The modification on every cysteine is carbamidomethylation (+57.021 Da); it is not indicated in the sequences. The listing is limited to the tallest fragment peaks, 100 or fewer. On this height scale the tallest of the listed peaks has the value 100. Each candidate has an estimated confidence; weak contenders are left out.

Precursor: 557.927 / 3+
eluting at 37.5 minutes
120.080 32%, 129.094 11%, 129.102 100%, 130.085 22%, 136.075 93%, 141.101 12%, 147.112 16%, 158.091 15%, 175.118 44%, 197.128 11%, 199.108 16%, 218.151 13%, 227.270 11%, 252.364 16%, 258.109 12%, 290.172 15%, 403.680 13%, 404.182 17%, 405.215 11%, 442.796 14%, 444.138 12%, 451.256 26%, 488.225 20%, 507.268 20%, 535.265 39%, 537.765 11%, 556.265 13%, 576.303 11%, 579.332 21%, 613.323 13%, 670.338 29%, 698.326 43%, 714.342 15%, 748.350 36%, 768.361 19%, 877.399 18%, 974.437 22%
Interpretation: GRSSFYPEGDQETAK
Confidence: 99%
Theoretical neutral mass: 1670.7536 Da
Explained intensity: 57%
Backbone bonds with an ion: 7 of 14
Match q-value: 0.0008
Protein match: Bcl-2-associated transcription factor 1 (Bclaf1, Q8K019)
Neutral mass: 1670.759 Da
Residues the ladder does not order: G1-F5, G9-D10, Q11-T13
Explained peaks: 120.080: F immonium, 129.102: y1-H2O, 130.085: y1-NH3, 136.075: Y immonium, 147.112: y1, 218.151: y2, 507.268: a5, 535.265: b5, 576.303: y5, 670.338: a6, 698.326: b6, 748.350: y7, 877.399: y8, 974.437: y9

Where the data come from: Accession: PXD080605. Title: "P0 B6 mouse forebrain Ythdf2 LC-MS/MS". Sample from Mus musculus. Sample details: strain: C57BL/6; material: forebrain; time: postnatal day 0; genotype: wild type; treatment: Ythdf2 antibody pull-down; extract: co-immunoprecipitation, in-gel digest. Protein cleavage by trypsin. The fragmentation method was HCD, and the measurements were made on Q Exactive Plus.